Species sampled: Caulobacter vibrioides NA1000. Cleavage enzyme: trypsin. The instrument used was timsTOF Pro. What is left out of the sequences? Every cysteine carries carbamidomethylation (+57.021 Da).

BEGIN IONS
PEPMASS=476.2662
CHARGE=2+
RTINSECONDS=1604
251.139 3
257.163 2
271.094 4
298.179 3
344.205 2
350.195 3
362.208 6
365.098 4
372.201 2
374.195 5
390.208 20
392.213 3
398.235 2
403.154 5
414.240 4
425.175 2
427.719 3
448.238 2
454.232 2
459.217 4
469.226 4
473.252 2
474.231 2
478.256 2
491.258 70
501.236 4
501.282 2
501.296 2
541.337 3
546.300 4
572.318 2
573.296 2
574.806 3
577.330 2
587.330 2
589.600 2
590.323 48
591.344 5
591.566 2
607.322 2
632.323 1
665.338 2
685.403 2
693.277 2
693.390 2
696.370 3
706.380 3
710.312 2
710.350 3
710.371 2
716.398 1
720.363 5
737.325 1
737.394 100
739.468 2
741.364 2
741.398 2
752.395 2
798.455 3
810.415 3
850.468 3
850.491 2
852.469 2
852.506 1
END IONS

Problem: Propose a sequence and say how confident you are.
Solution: TLFVTGASR
Reliability: 99%
Not ruled out: none

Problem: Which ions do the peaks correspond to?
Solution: {"390.208": "y4", "491.258": "y5", "590.323": "y6", "737.394": "y7", "850.468": "y8", "362.208": "b3", "372.201": "y4-H2O", "473.252": "y5-H2O", "474.231": "y5-NH3", "572.318": "y6-H2O", "573.296": "y6-NH3", "720.363": "y7-NH3"}

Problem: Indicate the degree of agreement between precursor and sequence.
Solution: Taking 476.2665 as the calculated m/z, the error equals -0.7 ppm.